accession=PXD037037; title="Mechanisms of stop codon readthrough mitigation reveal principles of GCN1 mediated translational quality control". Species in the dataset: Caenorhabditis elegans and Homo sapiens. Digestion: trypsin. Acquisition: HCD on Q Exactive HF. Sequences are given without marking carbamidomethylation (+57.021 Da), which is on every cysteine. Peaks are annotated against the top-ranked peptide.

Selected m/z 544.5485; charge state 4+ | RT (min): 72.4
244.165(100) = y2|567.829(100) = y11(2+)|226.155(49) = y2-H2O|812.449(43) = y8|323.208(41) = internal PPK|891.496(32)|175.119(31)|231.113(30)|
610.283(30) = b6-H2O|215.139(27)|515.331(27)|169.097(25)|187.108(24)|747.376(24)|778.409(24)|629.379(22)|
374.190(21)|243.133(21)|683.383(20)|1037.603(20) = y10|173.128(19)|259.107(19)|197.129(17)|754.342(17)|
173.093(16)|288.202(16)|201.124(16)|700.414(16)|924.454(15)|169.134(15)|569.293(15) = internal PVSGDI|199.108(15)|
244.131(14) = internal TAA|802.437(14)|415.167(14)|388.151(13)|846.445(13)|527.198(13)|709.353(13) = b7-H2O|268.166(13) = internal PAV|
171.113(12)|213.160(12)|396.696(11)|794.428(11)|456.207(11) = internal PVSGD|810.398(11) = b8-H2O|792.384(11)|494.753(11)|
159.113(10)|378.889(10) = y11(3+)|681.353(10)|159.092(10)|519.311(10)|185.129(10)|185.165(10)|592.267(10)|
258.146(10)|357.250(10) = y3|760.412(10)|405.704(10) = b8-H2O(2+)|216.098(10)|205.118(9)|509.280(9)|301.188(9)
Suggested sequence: EDSKPAVTAAAPPKPVSGDIPK
Est. probability: 0.60